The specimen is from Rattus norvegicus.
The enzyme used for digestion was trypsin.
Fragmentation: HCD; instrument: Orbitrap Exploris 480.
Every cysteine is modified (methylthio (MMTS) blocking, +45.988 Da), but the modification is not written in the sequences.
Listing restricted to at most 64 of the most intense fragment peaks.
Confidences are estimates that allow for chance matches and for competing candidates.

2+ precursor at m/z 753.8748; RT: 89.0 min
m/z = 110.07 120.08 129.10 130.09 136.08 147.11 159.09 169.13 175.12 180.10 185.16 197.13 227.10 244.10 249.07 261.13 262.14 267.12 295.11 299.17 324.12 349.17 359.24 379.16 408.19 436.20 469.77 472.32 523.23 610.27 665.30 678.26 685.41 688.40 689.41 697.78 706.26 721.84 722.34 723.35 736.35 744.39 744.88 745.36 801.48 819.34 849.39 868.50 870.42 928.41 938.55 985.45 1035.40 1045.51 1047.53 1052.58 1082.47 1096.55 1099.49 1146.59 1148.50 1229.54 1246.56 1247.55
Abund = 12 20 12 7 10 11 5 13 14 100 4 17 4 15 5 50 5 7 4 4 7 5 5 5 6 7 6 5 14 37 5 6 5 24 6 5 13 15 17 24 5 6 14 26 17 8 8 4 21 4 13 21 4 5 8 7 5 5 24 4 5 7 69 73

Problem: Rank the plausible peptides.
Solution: [Gln->pyro-Glu]-QPDMNHLSELALR
Estimated confidence: 99%

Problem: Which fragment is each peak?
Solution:
175.12: y1
359.24: y3
472.32: y4
688.40: y6
801.48: y7
938.55: y8
469.77: y8(2+)
1052.58: y9
324.12: b3
706.26: b6
819.34: b7
1035.40: b9
1148.50: b10
610.27: b11(2+)
678.26: a6
744.88: parent-H2O(2+)
745.36: parent-NH3(2+)
110.07: imm(H)

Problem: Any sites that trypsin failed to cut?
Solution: Zero missed sites.